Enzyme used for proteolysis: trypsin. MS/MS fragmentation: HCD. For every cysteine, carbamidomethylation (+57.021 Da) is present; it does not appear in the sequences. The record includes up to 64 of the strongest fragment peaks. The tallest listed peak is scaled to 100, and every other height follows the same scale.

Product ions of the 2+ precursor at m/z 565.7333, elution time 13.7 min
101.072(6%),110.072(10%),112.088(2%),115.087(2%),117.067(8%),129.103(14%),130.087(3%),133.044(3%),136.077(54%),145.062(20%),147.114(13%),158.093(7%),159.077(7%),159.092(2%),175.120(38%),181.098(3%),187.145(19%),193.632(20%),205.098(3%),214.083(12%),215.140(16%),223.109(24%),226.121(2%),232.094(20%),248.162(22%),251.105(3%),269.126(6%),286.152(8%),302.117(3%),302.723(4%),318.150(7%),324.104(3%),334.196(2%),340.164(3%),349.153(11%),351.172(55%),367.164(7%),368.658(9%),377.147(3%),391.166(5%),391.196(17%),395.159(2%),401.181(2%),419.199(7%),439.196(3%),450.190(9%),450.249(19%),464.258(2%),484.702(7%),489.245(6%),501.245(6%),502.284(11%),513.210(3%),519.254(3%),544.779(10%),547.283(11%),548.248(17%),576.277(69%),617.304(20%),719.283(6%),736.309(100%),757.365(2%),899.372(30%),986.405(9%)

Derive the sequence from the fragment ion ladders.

A neutral mass of 1129.452 Da follows from the precursor at m/z 565.7333 with charge 2+.

From a start of water plus a proton (19.018), the y ions read from the C-terminal end:
y1 175.120: +156.102 = R
y3 391.196: +216.076 = a gap, perhaps D + T, or E + S
y4 519.254: +128.058 = Q
y5 576.277: +57.023 = G
y6 736.309: +160.032 = C(+57.02)
y7 899.372: +163.063 = Y
y8 986.405: +87.033 = S
Step from the last y ion to MH+: 144.05 = a gap, perhaps G + S

The b ions, taken from the N-terminus, build up from a proton (1.007):
b2 145.062: +144.055 = a gap, perhaps G + S
b3 232.094: +87.032 = S
b4 395.159: +163.065 = Y

Result: <gap 144.055>SYCGQ<gap 216.076>R, incomplete where a mass is shown.

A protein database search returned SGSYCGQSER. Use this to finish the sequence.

SG weighs 144.053, for the gap of 144.055.
SE weighs 216.075, for the gap of 216.076.
Peptide mass: 1129.446 Da (calculated).

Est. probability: 0.99
Fragment matches: 101.072 immonium Q; 112.088 immonium R-17; 117.067 a2; 133.044 immonium C(cam); 136.077 immonium Y; 145.062 b2; 158.093 y1-17; 175.120 y1; 214.083 b3-18; 223.109 internal SY-28; 232.094 b3; 251.105 internal SY; 286.152 y2-18; 324.104 internal YC; 367.164 a4; 368.658 y6^2; 377.147 b4-18; 391.196 y3; 395.159 b4; 450.190 y7^2; 484.702 y8-18^2; 501.245 y4-18; 513.210 y9-18^2; 519.254 y4; 576.277 y5; 719.283 y6-17; 736.309 y6; 899.372 y7; 986.405 y8